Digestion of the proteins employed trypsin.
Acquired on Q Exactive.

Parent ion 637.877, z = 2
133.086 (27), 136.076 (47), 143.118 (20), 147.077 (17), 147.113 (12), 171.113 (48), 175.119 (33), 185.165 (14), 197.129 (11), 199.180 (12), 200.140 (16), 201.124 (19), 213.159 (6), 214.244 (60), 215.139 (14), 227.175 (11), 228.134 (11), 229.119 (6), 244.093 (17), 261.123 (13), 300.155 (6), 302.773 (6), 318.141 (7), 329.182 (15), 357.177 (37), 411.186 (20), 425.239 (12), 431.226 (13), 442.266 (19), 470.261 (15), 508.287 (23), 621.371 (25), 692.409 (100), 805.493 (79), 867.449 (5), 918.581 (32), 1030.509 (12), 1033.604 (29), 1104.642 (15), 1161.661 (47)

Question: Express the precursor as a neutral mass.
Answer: 1273.739 Da, where the mass equals 2 times (m/z − 1.00728).

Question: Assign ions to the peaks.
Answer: 175.12 y1 +R, 508.29 y4 +SFV, 621.37 y5 +L, 692.41 y6 +A, 805.49 y7 +I, 918.58 y8 +L, 1033.60 y9 +D, 1104.64 y10 +A, 1161.66 y11 +G, 171.11 b2 +IG, 357.18 b4 +AD, 470.26 b5 +L, 143.12 a2, 329.18 a4, 442.27 a5, 199.18 internal LI-CO, 201.12 internal LS, 227.18 internal LI, 229.12 internal DL, 244.09 internal GAD, 300.16 internal ADL

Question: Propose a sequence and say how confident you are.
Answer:
* IGADLIALSFVR (0.99)

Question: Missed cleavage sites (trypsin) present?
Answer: Zero.